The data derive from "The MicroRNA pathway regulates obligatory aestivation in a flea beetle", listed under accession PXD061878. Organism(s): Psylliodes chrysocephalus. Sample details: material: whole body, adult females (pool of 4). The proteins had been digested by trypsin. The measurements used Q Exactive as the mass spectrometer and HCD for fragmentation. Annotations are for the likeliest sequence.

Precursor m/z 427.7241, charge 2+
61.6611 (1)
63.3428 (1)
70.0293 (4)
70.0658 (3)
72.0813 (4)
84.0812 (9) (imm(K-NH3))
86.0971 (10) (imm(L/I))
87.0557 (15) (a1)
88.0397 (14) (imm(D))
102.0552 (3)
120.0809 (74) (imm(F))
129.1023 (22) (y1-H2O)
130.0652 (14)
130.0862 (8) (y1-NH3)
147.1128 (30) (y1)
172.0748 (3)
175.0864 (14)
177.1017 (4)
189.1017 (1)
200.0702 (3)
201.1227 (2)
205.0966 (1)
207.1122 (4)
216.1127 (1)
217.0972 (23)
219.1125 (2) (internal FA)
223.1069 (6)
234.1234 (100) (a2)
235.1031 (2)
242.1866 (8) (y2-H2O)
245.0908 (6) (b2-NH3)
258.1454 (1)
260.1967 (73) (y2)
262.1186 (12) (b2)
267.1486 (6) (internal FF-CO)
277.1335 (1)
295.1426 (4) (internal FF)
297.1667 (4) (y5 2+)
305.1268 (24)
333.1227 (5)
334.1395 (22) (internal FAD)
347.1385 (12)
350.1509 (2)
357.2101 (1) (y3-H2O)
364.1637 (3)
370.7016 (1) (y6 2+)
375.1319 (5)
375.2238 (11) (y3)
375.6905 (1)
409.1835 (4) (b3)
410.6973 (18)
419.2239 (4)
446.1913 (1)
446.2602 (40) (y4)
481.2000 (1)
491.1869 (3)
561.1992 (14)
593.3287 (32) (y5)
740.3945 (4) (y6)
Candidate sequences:
- NFFADLK (0.99)
PTMs: none
Monoisotopic mass: 853.4334 Da
Precursor mass error: +0.3 ppm
Share of listed intensity explained: 73%
Bonds covered: 6 of 6
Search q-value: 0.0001
From protein: non-specific serine/threonine protein kinase (PSYICH_LOCUS4557, A0A9P0CR31)
Location: 5238-5244
Protein's organism: Psylliodes chrysocephalus